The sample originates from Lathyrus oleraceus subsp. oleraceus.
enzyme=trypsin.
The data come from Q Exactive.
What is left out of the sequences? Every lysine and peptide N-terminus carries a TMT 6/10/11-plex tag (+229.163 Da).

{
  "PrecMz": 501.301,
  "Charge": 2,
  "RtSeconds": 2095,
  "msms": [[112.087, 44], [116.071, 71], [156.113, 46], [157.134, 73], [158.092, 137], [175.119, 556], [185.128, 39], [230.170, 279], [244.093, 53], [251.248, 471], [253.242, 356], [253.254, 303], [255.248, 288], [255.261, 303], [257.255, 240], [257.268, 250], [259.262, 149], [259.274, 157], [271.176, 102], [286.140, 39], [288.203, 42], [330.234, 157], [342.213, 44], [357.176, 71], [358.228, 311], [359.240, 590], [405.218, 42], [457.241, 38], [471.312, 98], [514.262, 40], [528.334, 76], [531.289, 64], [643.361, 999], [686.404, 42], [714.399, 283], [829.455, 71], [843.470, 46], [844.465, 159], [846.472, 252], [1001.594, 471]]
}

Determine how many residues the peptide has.
Residue count: 7.

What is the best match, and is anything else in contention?
QIGDALR - 99%

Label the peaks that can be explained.
m/z 112.09: imm R-NH3
m/z 157.13: internal AL-CO
m/z 158.09: y1-NH3+
m/z 175.12: y1+
m/z 185.13: internal AL
m/z 230.17: cleaved tag
m/z 244.09: internal GDA
m/z 271.18: y2-NH3+
m/z 286.14: internal IGD
m/z 288.20: y2+
m/z 330.23: a1+
m/z 342.21: y3-NH3+
m/z 357.18: internal IGDA
m/z 358.23: b1+
m/z 359.24: y3+
m/z 457.24: y4-NH3+
m/z 471.31: b2+
m/z 514.26: y5-NH3+
m/z 528.33: b3+
m/z 531.29: y5+
m/z 643.36: b4+
m/z 686.40: a5+
m/z 714.40: b5+
m/z 1001.59: parent+

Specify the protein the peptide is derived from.
Aldehyde dehydrogenase family 7 member A1 (P25795, Pisum sativum), residues 86 to 92; it is shared, with other genes numbering 1.

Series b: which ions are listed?
b1, b2, b3, b4 and b5.

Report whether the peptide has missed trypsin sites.
None present.

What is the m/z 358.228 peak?
The ion b1+ accounts for m/z 358.228: the first residue (Q), charge 1+.